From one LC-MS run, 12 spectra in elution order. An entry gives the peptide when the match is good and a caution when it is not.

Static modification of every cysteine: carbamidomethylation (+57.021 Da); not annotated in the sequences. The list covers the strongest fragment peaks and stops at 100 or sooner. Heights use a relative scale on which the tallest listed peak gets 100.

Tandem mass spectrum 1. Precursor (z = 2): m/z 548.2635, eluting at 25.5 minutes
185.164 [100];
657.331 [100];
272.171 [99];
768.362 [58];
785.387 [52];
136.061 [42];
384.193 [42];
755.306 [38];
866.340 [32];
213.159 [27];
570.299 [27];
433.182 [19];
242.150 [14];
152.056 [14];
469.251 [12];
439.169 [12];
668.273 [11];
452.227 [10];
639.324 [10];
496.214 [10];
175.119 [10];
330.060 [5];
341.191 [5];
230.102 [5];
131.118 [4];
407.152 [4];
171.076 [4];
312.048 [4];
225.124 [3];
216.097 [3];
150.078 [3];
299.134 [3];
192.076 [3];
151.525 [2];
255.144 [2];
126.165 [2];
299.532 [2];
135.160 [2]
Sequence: VLQSTQS(+79.97)PR (99%)
Mods: phosphorylation on S7
Formula: C42H75N14O18P
Backbone bonds with an ion: 6 of 8
Species: Homo sapiens
Interpreted peaks: y1+ (175.119) | a2+ (185.164) | b2+ (213.159) | internal-QS (216.097) | internal-LQ (242.150) | y2-NH3+ (255.144) | y2+ (272.171) | y3-H3PO4+ (341.191) | y7-H2O++ (433.182) | y3+ (439.169) | y4-H3PO4+ (469.251) | y5-H3PO4+ (570.299) | y6-H3PO4+ (657.331) | y5+ (668.273) | y6+ (755.306) | y7-H3PO4+ (785.387) | y7-NH3+ (866.340)

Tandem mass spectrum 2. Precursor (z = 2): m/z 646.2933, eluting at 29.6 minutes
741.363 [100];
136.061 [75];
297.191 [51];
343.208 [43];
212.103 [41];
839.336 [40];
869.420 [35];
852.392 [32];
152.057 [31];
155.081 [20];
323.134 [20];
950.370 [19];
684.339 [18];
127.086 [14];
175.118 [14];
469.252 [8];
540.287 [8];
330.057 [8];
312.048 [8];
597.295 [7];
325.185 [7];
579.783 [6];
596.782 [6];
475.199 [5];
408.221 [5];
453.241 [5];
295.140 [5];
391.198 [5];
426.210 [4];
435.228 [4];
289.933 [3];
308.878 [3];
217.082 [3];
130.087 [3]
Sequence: GPGLQGGSAGS(+79.97)PAR (98%)
Mods: phosphorylation on S11
Formula: C49H83N18O21P
Backbone bonds with an ion: 6 of 13
Species: Homo sapiens
Interpreted peaks: a2+ (127.086) | b2+ (155.081) | y1+ (175.118) | b3+ (212.103) | a4+ (297.191) | b4+ (325.185) | y3+ (343.208) | b5-H2O+ (435.228) | b5+ (453.241) | y5-H3PO4+ (469.252) | y10-H2O++ (475.199) | y6-H3PO4+ (540.287) | y8-H3PO4+ (684.339) | y9-H3PO4+ (741.363) | y9+ (839.336) | y10-H3PO4+ (869.420) | y10-NH3+ (950.370)

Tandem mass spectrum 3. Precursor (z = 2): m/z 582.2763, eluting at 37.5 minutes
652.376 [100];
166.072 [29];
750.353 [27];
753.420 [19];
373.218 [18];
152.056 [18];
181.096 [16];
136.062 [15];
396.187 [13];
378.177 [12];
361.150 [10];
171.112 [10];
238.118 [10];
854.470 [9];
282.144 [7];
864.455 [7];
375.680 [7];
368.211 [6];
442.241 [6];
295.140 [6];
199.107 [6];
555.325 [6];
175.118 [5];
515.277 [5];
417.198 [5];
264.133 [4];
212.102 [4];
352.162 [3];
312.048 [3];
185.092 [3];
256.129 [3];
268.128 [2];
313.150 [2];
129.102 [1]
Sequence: GGPTTPLS(+79.97)PTR (99%)
Mods: phosphorylation on S8
Formula: C46H79N14O19P
Backbone bonds with an ion: 5 of 10
Species: Homo sapiens
Interpreted peaks: internal-PT-CO (171.112) | y1+ (175.118) | internal-PT-H2O (181.096) | internal-PT (199.107) | b3+ (212.102) | internal-GPT-H2O (238.118) | internal-GPT (256.129) | b4-H2O+ (295.140) | b4+ (313.150) | y3+ (373.218) | y6++ (375.680) | b5-H2O+ (396.187) | y7-H2O++ (417.198) | y4-H3PO4+ (442.241) | y5-H3PO4+ (555.325) | y6-H3PO4+ (652.376) | y6+ (750.353) | y7-H3PO4+ (753.420) | y8-H3PO4+ (854.470)

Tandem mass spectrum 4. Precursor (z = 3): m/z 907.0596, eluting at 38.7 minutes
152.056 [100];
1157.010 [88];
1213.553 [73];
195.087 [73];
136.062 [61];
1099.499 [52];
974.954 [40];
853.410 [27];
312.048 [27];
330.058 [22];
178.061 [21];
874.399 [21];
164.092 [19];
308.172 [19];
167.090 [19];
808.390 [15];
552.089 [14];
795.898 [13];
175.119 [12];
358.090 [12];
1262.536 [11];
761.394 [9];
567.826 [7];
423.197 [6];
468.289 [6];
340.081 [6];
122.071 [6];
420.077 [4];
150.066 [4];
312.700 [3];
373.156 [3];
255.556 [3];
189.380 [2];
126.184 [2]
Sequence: GHIDSYGADDS(+79.97)EEEGAGPVERPPVR (90%)
Mods: phosphorylation on S11
Formula: C110H168N33O46P
Backbone bonds with an ion: 8 of 24
Species: Homo sapiens
Interpreted peaks: a2+ (167.090) | y1+ (175.119) | b2+ (195.087) | b3+ (308.172) | y5++ (312.700) | b4+ (423.197) | y4+ (468.289) | y11++ (567.826) | y14++ (761.394) | y15-H3PO4++ (795.898) | y16-H3PO4++ (853.410) | prec-H3PO4+++ (874.399) | y19-H3PO4++ (974.954)

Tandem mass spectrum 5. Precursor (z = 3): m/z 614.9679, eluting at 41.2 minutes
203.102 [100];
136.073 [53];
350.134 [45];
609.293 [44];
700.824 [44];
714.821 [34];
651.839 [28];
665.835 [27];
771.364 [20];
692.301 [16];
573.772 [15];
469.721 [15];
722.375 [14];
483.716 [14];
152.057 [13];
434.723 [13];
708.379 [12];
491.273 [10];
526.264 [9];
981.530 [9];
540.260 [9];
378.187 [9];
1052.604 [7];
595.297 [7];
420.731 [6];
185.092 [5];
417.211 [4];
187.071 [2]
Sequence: ADYIPS(+79.97)HRHSAIIVPS (45%) or ADYIPSHRHS(+79.97)AIIVPS (45%)
These differ only in where the modification sits.
Species: Homo sapiens
Interpreted peaks for the first candidate: Y immonium (136.073) | y2-H2O+ (185.092) | b2+ (187.071) | y2+ (203.102) | b3+ (350.134) | b10-H3PO4++ (573.772) | prec-NH3+++ (609.293) | b12-H3PO4++ (665.835) | b12++ (714.821) | b13-H3PO4++ (722.375) | b13++ (771.364)

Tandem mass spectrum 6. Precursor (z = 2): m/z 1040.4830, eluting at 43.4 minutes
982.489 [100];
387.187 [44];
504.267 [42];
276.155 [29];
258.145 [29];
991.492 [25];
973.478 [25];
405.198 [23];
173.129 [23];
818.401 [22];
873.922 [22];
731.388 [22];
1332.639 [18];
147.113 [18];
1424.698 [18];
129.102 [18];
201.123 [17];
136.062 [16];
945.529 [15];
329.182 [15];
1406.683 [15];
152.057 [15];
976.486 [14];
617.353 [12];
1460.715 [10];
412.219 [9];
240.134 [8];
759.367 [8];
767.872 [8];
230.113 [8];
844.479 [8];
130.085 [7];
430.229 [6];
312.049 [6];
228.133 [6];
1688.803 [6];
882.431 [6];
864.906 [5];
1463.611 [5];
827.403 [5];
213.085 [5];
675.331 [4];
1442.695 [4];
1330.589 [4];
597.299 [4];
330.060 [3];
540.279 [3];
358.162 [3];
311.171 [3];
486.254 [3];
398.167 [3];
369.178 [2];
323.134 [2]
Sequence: SLQTQGSS(+79.97)HETLNIVEEK (60%) or SLQTQGS(+79.97)SHETLNIVEEK (35%)
These differ only in where the modification sits.
Species: Homo sapiens
Interpreted peaks for the first candidate: y1-H2O+ (129.102) | y1-NH3+ (130.085) | y1+ (147.113) | a2+ (173.129) | b2+ (201.123) | internal-LN (228.133) | internal-QT (230.113) | y2-H2O+ (258.145) | y2+ (276.155) | b3-H2O+ (311.171) | b3+ (329.182) | internal-VEE (358.162) | y3-H2O+ (387.187) | y3+ (405.198) | b4-H2O+ (412.219) | b4+ (430.229) | y4-H2O+ (486.254) | y4+ (504.267) | b5-H2O+ (540.279) | b6-H2O+ (597.299) | y5+ (617.353) | y6+ (731.388) | y15-H3PO4++ (827.403) | y7+ (844.479) | y8+ (945.529) | prec-H3PO4++ (991.492) | y13-H3PO4+ (1424.698) | b13+ (1463.611)

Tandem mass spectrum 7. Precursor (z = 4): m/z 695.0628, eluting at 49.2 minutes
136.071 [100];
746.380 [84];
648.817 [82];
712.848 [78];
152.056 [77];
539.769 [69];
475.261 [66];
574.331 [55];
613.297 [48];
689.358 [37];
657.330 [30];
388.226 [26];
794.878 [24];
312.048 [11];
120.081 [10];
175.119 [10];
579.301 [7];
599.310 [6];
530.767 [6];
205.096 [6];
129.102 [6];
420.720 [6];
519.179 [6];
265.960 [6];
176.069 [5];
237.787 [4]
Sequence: N(+0.98)GLHRPVS(+79.97)TDFAQYNSYGDVSGGVR (90%)
Mods: deamidation on N1 and phosphorylation on S8
Formula: C116H174N35O43P
Backbone bonds with an ion: 7 of 24
Species: Homo sapiens
Interpreted peaks: F immonium (120.081) | y1+ (175.119) | y4+ (388.226) | y5+ (475.261) | b10-H3PO4++ (530.767) | y6+ (574.331) | b5+ (579.301) | y7+ (689.358) | y8+ (746.380)

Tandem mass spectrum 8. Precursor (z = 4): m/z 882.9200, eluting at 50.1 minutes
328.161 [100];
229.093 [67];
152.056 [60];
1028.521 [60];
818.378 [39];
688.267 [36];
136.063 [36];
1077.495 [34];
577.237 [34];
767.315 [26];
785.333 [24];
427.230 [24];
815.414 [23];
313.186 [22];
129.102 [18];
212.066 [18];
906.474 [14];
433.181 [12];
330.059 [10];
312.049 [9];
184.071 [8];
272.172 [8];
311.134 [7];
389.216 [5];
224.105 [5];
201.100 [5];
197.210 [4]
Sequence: NNVVPSKPGASAISHTVST(+79.97)PELANMQLQGSHNY (30%) or NNVVPSKPGASAISHTVS(+79.97)TPELANMQLQGSHNY (15%) or NNVVPSKPGAS(+79.97)AISHTVSTPELANMQLQGSHNY (15%) or NNVVPSKPGASAIS(+79.97)HTVSTPELANMQLQGSHNY (10%)
These differ only in where the modification sits.
Interpreted peaks for the first candidate: a2+ (201.100) | b2-NH3+ (212.066) | b2+ (229.093) | b3-NH3+ (311.134) | internal-NVV (313.186) | b3+ (328.161) | b4+ (427.230) | y3+ (433.181) | y5+ (577.237) | y6-NH3+ (688.267) | y7+ (818.378) | b21-H3PO4++ (1028.521)

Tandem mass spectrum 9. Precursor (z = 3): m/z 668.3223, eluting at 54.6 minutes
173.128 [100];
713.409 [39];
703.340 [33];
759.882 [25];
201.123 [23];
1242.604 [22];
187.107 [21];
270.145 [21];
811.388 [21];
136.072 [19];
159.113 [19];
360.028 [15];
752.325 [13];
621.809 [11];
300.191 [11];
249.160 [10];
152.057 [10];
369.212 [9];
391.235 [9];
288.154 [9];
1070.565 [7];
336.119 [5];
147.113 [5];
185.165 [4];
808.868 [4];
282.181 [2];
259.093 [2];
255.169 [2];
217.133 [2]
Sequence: SISVLYGDEEVPRS(+79.97)PFK (99%)
Mods: phosphorylation on S14
Formula: C87H136N21O31P
Backbone bonds with an ion: 7 of 16
Species: Homo sapiens
Interpreted peaks: y1+ (147.113) | internal-SV-CO (159.113) | a2+ (173.128) | internal-SV (187.107) | b2+ (201.123) | internal-EE (259.093) | b3-H2O+ (270.145) | internal-ISV-H2O (282.181) | b3+ (288.154) | internal-ISV (300.191) | internal-YGD (336.119) | b4-H2O+ (369.212) | y3+ (391.235) | y11-H3PO4++ (621.809) | y12-H3PO4++ (703.340) | y6-H3PO4+ (713.409) | y12++ (752.325) | y13-H3PO4++ (759.882) | y13++ (808.868) | y6+ (811.388) | y9-H3PO4+ (1070.565) | y11-H3PO4+ (1242.604)

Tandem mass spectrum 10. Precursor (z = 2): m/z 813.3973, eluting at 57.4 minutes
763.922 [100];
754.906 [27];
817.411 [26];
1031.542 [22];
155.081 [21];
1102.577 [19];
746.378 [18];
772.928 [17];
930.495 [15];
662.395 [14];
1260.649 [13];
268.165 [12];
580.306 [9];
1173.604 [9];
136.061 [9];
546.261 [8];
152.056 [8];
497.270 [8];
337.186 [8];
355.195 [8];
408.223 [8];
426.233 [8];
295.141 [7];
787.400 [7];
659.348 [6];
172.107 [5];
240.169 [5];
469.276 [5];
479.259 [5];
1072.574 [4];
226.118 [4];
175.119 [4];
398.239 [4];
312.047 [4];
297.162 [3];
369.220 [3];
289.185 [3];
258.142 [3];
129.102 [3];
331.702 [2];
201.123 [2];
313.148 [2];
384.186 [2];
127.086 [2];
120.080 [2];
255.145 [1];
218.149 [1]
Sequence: PGLSAATLASLGGTSS(+79.97)R (40%) or PGLSAATLASLGGTS(+79.97)SR (35%) or PGLSAATLASLGGT(+79.97)SSR (20%)
These differ only in where the modification sits.
Species: Homo sapiens
Interpreted peaks for the first candidate: a2+ (127.086) | b2+ (155.081) | y1+ (175.119) | internal-LS (201.123) | a3+ (240.169) | internal-GLS (258.142) | b3+ (268.165) | b4-H2O+ (337.186) | b4+ (355.195) | a5+ (398.239) | b5-H2O+ (408.223) | b5+ (426.233) | a6+ (469.276) | b6-H2O+ (479.259) | b6+ (497.270) | y6-H3PO4+ (546.261) | b7-H2O+ (580.306) | y7-H3PO4+ (659.348) | y8-H3PO4+ (746.378) | y9-H3PO4+ (817.411) | y10-H3PO4+ (930.495) | y11-H3PO4+ (1031.542) | y12-H3PO4+ (1102.577) | y14-H3PO4+ (1260.649)

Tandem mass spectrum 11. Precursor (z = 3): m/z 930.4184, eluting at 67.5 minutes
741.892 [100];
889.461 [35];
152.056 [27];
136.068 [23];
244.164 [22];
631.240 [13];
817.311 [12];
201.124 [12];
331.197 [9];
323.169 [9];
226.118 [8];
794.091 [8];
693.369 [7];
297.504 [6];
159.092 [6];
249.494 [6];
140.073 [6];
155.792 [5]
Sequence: DIYPY(+79.97)SDGEWPPQASLSAGELTSPK at M+1 (25%) or DIY(+79.97)PYSDGEWPPQASLSAGELTSPK at M+1 (20%) or DIYPYS(+79.97)DGEWPPQASLSAGELTSPK at M+1 (10%)
These differ only in where the modification sits.
Interpreted peaks for the first candidate: W immonium (159.092) | a2+ (201.124) | internal-PQ (226.118) | y2+ (244.164) | internal-PPQ (323.169) | y3+ (331.197) | y14++ (693.369) | y15++ (741.892) | y9+ (889.461)

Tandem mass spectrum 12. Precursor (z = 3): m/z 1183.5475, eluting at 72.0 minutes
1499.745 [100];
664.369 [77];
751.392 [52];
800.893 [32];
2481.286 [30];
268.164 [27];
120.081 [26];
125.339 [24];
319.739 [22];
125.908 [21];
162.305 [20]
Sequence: LDDQS(+79.97)EDEALELEGPLITPGSGSIYSSPGLYSK at M+1 (40%) or LDDQSEDEALELEGPLIT(+79.97)PGSGSIYSSPGLYSK at M+1 (20%)
These differ only in where the modification sits.
Interpreted peaks for the first candidate: internal-GPL (268.164) | y6+ (664.369) | y7+ (751.392) | y16++ (800.893) | y15+ (1499.745)

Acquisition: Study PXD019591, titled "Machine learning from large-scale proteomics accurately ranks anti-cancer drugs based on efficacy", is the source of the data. The sample analysed here came from Homo sapiens. The sample: material: cancer cell line. Digestion protease: trypsin. Analysis was carried out on Q Exactive Plus.